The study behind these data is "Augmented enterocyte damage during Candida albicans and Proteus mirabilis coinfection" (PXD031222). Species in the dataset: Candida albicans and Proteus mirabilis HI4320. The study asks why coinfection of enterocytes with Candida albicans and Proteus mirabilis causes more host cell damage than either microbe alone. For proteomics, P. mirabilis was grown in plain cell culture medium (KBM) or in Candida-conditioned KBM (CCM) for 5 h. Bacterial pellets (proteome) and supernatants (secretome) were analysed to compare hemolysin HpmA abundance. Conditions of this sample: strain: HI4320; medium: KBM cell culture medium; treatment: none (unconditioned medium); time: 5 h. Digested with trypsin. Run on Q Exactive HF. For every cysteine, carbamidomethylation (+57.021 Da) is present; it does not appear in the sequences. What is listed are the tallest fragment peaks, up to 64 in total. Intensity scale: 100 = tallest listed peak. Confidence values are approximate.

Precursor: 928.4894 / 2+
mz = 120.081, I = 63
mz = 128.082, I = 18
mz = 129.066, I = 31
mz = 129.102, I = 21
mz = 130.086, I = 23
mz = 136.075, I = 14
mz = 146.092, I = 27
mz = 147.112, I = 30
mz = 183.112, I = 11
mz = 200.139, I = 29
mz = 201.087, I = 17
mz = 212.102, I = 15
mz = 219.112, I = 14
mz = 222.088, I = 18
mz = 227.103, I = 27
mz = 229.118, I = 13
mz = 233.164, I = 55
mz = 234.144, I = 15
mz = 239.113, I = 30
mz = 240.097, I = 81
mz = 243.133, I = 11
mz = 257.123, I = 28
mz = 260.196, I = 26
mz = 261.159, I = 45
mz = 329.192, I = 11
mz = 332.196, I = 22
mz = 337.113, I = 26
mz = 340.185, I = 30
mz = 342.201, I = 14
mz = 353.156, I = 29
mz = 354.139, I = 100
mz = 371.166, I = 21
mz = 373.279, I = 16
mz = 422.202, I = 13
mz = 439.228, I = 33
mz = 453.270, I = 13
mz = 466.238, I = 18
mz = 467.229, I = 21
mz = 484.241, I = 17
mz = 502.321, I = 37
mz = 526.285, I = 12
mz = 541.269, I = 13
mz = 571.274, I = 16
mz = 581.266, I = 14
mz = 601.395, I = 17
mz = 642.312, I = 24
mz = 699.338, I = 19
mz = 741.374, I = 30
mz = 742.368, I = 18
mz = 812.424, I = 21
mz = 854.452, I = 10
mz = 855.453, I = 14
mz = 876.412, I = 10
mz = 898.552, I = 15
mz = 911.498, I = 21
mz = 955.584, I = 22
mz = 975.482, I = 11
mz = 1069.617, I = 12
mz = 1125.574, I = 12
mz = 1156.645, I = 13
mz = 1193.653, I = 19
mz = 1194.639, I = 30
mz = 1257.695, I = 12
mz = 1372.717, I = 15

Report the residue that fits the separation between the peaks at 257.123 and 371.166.
The interval measures 114.043 and matches asparagine (N), residue mass 114.043.

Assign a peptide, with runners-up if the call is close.
1. QQNIDTSNGPSLVELIK (99%)

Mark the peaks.
y1-H2O+ = 129.102, y1-NH3+ = 130.086, y1+ = 147.112, b2-H2O+ = 239.113, b2-NH3+ = 240.097, b2+ = 257.123, y2+ = 260.196, int. LVE = 342.201, b3-H2O+ = 353.156, b3-NH3+ = 354.139, b3+ = 371.166, y3+ = 373.279, b4-H2O+ = 466.238, b4-NH3+ = 467.229, y4+ = 502.321, int. PSLVE = 526.285, b5-H2O+ = 581.266, y5+ = 601.395, y16-H2O++ = 855.453, y8+ = 898.552, y9+ = 955.584, y10+ = 1069.617, y11+ = 1156.645, y12+ = 1257.695, y13+ = 1372.717
Likely also present: LFAESNPELIVASSYSK, charge 2, m/z 927.98; its peaks: y2+ = 234.144, b2+ = 261.159, b3+ = 332.196, y4+ = 484.241, y5+ = 571.274, y7+ = 741.374, y8+ = 854.452